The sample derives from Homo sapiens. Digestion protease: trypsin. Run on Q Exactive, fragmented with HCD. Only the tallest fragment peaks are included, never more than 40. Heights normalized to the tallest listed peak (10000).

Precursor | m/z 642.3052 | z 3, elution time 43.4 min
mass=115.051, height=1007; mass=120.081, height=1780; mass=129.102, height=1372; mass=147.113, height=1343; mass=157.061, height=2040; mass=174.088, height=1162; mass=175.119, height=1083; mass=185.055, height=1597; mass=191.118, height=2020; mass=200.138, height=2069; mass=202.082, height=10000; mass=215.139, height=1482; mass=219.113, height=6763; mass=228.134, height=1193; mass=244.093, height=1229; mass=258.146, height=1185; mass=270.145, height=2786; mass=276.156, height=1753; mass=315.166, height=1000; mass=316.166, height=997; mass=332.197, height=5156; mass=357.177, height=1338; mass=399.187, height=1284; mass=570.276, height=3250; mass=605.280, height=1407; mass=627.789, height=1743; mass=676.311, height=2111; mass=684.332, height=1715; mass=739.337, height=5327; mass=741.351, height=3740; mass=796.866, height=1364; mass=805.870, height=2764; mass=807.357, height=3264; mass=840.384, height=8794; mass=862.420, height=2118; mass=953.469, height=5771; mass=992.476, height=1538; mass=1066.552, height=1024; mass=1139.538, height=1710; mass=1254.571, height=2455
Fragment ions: y1 +K at 147.113 | y2 +E at 276.156 | y5 +AEE at 605.280 | y6 +A at 676.311 | y7 +M at 807.357 | y8 +K[+57.0215] at 992.476 | y9 +F at 1139.538 | y9^2 at 570.276 | y10 +D at 1254.571 | y10^2 at 627.789 | y11^2 +I at 684.332 | y12^2 +N at 741.351 | y13^2 +E at 805.870 | y14^2 +L at 862.420 | b2 +SN at 202.082 | b3 +L at 315.166 | y1-18 at 129.102 | y2-18 at 258.146 | y13-18^2 at 796.866 | b2-17 at 185.055 | a2 at 174.088 | int NL-28 at 200.138 | int NL at 228.134 | int EN at 244.093 | int NLE at 357.177 | F immonium at 120.081
Assignment: SNLENIDFK[+57.0215]MAAEEEK
P(correct): 90%
Other possibilities: nothing close
PTMs: carbamidomethylation on K9 | Chemical formula: C81H129N21O31S | Theoretical neutral mass: 1923.8884 Da | Bonds covered: 12 of 15 | Protein match: Adenylosuccinate lyase (ADSL, P30566) | Taxon: Homo sapiens | Observed mass: 1923.894 Da